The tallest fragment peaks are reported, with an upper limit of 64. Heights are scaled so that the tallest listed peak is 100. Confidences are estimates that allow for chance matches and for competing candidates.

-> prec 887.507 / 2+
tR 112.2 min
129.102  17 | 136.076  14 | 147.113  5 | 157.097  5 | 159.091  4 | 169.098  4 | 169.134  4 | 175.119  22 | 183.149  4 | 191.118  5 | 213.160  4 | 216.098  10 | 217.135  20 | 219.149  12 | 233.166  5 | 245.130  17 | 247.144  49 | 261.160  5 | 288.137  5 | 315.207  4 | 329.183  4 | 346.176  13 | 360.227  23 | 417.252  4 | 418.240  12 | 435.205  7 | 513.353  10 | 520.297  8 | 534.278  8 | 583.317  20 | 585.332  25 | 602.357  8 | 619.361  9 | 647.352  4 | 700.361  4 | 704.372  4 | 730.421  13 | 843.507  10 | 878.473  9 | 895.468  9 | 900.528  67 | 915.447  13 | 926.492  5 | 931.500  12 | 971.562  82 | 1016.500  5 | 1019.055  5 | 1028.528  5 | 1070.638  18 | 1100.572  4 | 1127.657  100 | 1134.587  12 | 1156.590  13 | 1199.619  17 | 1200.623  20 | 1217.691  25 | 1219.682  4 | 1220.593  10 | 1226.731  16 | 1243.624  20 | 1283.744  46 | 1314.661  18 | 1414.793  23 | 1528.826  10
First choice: VFIMGVGVAGLQAIATAR (99%)
Molecular formula: C80H136N22O21S; Monoisotopic mass: 1772.9971 Da; Share of listed intensity explained: 66%; Backbone bonds with an ion: 14 of 17; Observed mass: 1772.999 Da
Peak assignments: 175.119 y1; 418.240 y4; 602.357 y6; 730.421 y7; 843.507 y8; 900.528 y9; 971.562 y10; 1070.638 y11; 1127.657 y12; 1226.731 y13; 1283.744 y14; 1414.793 y15; 247.144 b2; 360.227 b3; 647.352 b6; 704.372 b7; 931.500 b10; 1528.826 b16; 585.332 y6-NH3; 219.149 a2; 619.361 a6; 129.102 int. GV-CO; 157.097 int. GV; 217.135 int. IM-CO; 233.166 int. FI-CO; 245.130 int. IM; 261.160 int. FI; 288.137 int. MGV

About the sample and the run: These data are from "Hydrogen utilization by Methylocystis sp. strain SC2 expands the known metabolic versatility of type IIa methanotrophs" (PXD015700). The sample under study is from Methylocystis hydrogenophila. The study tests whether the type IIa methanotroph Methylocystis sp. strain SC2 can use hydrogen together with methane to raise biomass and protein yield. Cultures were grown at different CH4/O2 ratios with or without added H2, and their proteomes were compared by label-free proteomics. The sample: strain: SC2; material: cells. Protease for the digest: trypsin. Analysis was carried out on Q Exactive.